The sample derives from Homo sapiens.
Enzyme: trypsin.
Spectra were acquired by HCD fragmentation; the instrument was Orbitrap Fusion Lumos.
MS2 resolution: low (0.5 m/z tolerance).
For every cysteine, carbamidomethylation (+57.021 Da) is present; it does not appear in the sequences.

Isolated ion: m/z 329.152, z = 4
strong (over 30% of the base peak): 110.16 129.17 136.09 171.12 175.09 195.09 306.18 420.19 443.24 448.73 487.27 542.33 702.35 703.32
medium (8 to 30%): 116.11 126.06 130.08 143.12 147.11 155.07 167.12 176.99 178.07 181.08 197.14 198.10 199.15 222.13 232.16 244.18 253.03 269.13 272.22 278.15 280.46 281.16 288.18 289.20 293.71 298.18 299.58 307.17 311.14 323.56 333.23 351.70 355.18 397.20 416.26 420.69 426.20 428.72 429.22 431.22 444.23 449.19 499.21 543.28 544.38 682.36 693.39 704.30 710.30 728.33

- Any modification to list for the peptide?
  No, nothing to report.

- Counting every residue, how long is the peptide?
  Residue count: 11.

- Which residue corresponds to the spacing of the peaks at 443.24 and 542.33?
  That is a gap of 99.09, so it matches valine (V) (residue mass 99.07).

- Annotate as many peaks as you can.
  175.09 is y1 +R, 306.18 is y2 +M, 443.24 is y3 +H, 542.33 is y4 +V, 702.35 is y5 +C, 351.70 is y5^2, 420.19 is y6^2 +H, 448.73 is y7^2 +G, 499.21 is y8^2 +T, 288.18 is y2-H2O, 426.20 is y3-NH3, 110.16 is imm(H), 444.23 is y3 M+1, 543.28 is y4 M+1, 703.32 is y5 M+1

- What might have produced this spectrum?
  QSTTGHCVHMR
Assignment confidence: 0.99

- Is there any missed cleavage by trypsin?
  There are none.

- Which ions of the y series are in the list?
  y1, y2, y3, y4, y5, y6, y7 and y8.